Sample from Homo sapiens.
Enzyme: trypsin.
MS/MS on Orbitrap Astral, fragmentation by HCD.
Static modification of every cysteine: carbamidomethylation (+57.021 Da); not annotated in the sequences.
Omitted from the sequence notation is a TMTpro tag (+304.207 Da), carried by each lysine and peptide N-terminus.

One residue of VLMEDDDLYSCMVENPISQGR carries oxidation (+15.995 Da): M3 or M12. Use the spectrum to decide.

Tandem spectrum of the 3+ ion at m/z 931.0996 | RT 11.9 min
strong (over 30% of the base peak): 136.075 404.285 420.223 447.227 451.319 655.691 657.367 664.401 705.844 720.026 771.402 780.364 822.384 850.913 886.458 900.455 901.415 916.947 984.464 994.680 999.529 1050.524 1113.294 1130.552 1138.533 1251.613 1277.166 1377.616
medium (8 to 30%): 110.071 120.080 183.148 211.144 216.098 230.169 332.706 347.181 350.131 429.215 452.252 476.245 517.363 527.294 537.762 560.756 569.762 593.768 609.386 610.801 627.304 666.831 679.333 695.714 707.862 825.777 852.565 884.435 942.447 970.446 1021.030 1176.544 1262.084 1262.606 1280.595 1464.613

It is on M3, making the peptide VLM[+15.9949]EDDDLYSCMVENPISQGR. With the modification on M3 there is a fit to b3 at 664.401, y10 at 1130.552 and b7 at 1138.533; with it on M12 there is not.

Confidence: near certain, 99%
Annotation: 136.075 = immonium Y, 404.285 = b1, 429.215 = y4-H2O, 447.227 = y4, 517.363 = b2, 657.367 = y6, 664.401 = b3, 771.402 = y7, 900.455 = y8, 999.529 = y9, 1130.552 = y10, 1138.533 = b7, 1251.613 = b8, 1377.616 = y12